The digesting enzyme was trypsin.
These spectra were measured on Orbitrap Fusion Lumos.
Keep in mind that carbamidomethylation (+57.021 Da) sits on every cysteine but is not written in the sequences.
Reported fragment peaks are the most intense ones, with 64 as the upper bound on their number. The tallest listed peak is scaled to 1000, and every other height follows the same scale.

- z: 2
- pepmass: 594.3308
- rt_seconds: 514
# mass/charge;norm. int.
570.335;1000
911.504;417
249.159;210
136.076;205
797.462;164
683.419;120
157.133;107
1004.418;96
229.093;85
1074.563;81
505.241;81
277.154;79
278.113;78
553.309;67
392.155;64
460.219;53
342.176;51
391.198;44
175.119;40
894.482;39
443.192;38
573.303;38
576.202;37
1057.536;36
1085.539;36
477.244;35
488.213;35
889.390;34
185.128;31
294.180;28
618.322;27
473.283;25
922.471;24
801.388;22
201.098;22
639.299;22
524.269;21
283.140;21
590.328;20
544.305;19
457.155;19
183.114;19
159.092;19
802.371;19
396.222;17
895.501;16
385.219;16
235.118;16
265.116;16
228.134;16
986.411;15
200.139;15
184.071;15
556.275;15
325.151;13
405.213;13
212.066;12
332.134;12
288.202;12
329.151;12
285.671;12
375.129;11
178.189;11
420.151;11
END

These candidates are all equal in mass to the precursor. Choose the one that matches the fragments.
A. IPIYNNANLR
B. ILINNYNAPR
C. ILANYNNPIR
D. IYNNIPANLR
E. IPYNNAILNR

Candidate D.

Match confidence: 99%
Fragment matches: 136.076 = Y immonium | 175.119 = y1+ | 200.139 = int. NI-CO | 201.098 = int. NN-CO | 228.134 = int. NI | 229.093 = int. NN | 249.159 = a2+ | 277.154 = b2+ | 278.113 = int. YN | 283.140 = int. PAN | 285.671 = y5++ | 288.202 = y2+ | 342.176 = int. NNI | 385.219 = y3-NH3+ | 391.198 = b3+ | 392.155 = int. YNN | 396.222 = int. NIPA | 473.283 = y4+ | 477.244 = a4+ | 488.213 = b4-NH3+ | 505.241 = b4+ | 553.309 = y5-NH3+ | 570.335 = y5+ | 590.328 = a5+ | 618.322 = b5+ | 683.419 = y6+ | 797.462 = y7+ | 894.482 = y8-NH3+ | 911.504 = y8+ | 1057.536 = y9-NH3+ | 1074.563 = y9+